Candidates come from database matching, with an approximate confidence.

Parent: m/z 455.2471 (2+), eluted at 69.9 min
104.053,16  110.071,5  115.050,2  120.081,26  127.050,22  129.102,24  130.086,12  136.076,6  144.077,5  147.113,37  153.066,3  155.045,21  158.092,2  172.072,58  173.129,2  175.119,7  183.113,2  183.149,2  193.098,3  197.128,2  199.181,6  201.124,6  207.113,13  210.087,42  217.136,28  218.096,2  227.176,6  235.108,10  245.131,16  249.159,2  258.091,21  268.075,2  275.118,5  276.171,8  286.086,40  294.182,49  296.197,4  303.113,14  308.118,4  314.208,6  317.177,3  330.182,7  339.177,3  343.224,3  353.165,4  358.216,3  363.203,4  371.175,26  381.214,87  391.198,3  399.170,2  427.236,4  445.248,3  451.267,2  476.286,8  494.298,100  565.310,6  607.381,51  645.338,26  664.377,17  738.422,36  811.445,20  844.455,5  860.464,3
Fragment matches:
104.053  imm. M
120.081  imm. F
129.102  y1-H2O
130.086  y1-NH3
144.077  a2
147.113  y1
155.045  b2-NH3
172.072  b2
173.129  int(IS-CO)
183.113  int(IS-H2O)
199.181  int(II-CO)
201.124  int(IS)
207.113  int(SF-CO)
217.136  int(MI-CO)
227.176  int(II)
235.108  int(SF)
245.131  int(MI)
275.118  a3
276.171  y2-H2O
286.086  b3-NH3
294.182  y2
296.197  int(IIS-H2O)
303.113  b3
314.208  int(IIS)
358.216  int(MII)
363.203  y3-H2O
381.214  y3
399.170  b4-NH3
445.248  int(MIIS)
476.286  y4-H2O
494.298  y4
607.381  y5
738.422  y6
Ranked matches: {"GNMIISFK": "99%"}
Chemical formula: C41H68N10O11S
Calculated mass: 908.4790 Da
Share of listed intensity explained: 73%
Bonds covered: 6 of 7
From protein: J domain-containing protein (g.23900, A0A1B6F5N3)

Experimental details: Recorded for this sample: organism: Cuerna striata; material: spermatostyles (pooled from several males); extract: SDS-PAGE gel slice, in-gel tryptic digest; fraction: gel slice 4. Enzyme used for proteolysis: trypsin. Data were collected on Orbitrap Fusion Lumos.